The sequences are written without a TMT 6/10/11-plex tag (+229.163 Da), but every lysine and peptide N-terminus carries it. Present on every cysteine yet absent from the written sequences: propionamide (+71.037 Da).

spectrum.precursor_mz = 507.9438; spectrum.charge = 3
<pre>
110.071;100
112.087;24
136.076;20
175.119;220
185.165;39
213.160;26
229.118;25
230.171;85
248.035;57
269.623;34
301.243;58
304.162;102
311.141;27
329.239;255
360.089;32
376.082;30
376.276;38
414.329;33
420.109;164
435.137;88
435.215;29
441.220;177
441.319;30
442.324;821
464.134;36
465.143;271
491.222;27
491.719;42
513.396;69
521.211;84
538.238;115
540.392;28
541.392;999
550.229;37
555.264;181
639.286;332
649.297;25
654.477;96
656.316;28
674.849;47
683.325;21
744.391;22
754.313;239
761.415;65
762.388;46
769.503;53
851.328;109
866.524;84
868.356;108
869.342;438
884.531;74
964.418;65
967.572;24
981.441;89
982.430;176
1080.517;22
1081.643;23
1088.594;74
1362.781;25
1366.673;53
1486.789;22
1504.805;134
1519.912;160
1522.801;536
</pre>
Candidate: VLVLDD(-18.01)TNHER
Confidence in the match: 0.65
Other candidates: VLVLD(-18.01)DTNHER 0.25
These differ only in where the modification sits.
Ion assignments for the first candidate: 110.071 (imm. H) | 112.087 (imm. R-NH3) | 175.119 (y1) | 185.165 (int. LV-CO) | 213.160 (int. LV) | 229.118 (int. LD) | 230.171 (tag ion) | 269.623 (y4-NH3 2+) | 301.243 (a1) | 304.162 (y2) | 329.239 (b1) | 414.329 (a2) | 441.220 (y3) | 442.324 (b2) | 491.222 (y8 2+) | 513.396 (a3) | 538.238 (y4-NH3) | 541.392 (b3) | 555.264 (y4) | 639.286 (y5-NH3) | 654.477 (b4) | 656.316 (y5) | 761.415 (precursor 2+) | 769.503 (b5) | 851.328 (y7-NH3) | 866.524 (b6) | 868.356 (y7) | 964.418 (y8-NH3) | 967.572 (b7) | 981.441 (y8) | 1080.517 (y9)

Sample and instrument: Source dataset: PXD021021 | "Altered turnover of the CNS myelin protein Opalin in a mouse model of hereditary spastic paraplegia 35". Sample origin: Mus musculus. Recorded for this sample: material: brain myelin; mixed conditions: wild type and FA2H knockout at 6, 13 and 17 months. The enzyme used for digestion was trypsin. The instrument in this experiment was LTQ Orbitrap Velos. The peak lists were processed by MaxQuant, which moves fragments of known charge to their 1+ m/z.